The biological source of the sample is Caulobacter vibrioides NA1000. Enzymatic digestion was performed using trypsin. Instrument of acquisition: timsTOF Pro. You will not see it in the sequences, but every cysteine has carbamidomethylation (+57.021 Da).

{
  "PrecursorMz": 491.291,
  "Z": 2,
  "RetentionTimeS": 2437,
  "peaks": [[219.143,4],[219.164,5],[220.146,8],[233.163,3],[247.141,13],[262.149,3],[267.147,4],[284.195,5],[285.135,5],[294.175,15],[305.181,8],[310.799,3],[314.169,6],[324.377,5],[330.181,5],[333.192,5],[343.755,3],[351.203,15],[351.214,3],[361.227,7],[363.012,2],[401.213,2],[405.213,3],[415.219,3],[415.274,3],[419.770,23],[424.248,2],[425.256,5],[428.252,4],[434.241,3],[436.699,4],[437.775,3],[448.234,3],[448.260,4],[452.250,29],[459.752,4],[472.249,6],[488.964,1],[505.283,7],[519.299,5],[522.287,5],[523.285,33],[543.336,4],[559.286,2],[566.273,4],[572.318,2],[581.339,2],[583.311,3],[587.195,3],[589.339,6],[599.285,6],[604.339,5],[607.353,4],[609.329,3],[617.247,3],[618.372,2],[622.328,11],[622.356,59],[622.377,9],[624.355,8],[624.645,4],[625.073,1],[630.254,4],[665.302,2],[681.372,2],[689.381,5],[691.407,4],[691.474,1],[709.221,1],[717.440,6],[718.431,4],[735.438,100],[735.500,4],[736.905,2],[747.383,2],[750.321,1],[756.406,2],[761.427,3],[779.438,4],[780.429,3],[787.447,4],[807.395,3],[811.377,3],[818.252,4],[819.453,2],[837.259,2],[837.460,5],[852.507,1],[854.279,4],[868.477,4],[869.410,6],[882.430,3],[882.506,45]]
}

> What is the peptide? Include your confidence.
  VFLVATGFK (99%)

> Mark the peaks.
247.141 (b2+) | 262.149 (y5++) | 284.195 (int LVA) | 333.192 (y3-H2O+) | 351.203 (y3+) | 434.241 (y4-H2O+) | 452.250 (y4+) | 505.283 (y5-H2O+) | 523.285 (y5+) | 604.339 (y6-H2O+) | 622.356 (y6+) | 735.438 (y7+) | 882.506 (y8+)

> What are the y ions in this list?
y3, y4, y5, y6, y7 and y8.

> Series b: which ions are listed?
b2.

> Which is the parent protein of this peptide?
Ribosomal RNA large subunit methyltransferase E (rlmE, Q9A7V4), residues 216 to 224.

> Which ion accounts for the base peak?
Identity of m/z 735.438: y7+ - the last 7 residues (LVATGFK), charge 1+.